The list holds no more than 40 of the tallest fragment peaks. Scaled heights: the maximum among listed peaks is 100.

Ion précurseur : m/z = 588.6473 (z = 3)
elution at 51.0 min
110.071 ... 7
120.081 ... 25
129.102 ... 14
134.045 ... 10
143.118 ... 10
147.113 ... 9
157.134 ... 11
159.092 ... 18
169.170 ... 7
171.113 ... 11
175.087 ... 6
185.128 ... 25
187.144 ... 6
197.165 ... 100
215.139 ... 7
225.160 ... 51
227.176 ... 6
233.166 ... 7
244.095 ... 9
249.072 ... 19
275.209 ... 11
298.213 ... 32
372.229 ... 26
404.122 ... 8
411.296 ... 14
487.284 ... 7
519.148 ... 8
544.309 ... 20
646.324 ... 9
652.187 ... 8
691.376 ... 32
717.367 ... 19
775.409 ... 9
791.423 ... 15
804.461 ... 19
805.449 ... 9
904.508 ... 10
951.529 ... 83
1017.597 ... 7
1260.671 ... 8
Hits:
* VAFWNELLSQEATKK	0.99
PTMs: none; Monoisotopic mass: 1762.9254 Da; Precursor error: -3.0 ppm; Explained intensity: 19%; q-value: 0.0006; Protein's organism: Bos taurus; Measured neutral mass: 1762.920 Da; Order taken from the database: V1-A2, F3-W4, N5-E6, S9-T13
Ion assignments: immonium F = 120.08, immonium W = 159.09, y7 = 791.42, y1-H2O = 129.10, y2 = 275.21, b2 = 171.11, a2 = 143.12, y8 = 904.51, y1 = 147.11, y11 = 1260.67, y9 = 1017.60

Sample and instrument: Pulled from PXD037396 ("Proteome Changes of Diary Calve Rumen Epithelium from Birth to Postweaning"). The analysed material came from Bos taurus. The sample: strain: Holstein; material: rumen epithelium. Digested with trypsin. Instrument and fragmentation method: Q Exactive HF, HCD.